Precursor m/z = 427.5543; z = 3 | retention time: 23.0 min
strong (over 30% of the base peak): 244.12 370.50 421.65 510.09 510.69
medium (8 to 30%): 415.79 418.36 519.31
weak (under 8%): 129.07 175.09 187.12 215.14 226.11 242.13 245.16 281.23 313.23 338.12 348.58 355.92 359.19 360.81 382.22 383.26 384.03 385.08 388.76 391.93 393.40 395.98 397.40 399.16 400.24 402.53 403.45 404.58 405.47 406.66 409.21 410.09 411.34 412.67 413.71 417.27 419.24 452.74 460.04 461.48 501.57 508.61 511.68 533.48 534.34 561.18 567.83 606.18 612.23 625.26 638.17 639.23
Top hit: unassigned

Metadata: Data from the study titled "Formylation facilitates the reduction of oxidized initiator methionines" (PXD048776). Sample: Escherichia coli. Proteins were digested with trypsin. For these spectra the fragmentation method was CID. Expect fragment mass errors of up to 0.5 m/z.